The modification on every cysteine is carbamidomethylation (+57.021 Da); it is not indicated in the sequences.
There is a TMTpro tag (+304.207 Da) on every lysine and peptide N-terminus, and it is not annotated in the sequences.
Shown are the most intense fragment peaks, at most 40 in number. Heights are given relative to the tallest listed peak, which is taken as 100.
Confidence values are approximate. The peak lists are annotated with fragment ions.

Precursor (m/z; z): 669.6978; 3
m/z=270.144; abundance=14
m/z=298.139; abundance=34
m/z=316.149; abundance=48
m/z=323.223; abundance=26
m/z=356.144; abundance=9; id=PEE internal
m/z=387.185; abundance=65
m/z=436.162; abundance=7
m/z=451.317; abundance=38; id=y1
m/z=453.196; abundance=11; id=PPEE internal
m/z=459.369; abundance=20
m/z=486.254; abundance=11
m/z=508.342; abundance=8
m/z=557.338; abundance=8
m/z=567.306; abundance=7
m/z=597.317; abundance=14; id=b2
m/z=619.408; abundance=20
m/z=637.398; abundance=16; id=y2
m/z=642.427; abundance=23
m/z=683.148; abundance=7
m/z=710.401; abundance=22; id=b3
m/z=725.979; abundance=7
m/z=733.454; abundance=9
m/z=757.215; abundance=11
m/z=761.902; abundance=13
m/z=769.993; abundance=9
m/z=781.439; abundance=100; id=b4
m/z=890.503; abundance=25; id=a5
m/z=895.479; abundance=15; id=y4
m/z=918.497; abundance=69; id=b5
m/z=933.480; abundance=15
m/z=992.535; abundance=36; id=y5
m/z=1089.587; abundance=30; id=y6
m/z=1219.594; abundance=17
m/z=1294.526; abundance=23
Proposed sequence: YELAHPPEEWK
Match confidence: 99%
Elemental formula: C82[13C]14H141N17[15N]4O25
Matched intensity: 49%
Organism: Homo sapiens
Neutral mass: 2006.072 Da
Residues the ladder does not order: Y1-E2

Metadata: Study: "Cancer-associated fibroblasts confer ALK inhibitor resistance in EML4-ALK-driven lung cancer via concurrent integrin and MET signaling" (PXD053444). Sample source (organism): Homo sapiens. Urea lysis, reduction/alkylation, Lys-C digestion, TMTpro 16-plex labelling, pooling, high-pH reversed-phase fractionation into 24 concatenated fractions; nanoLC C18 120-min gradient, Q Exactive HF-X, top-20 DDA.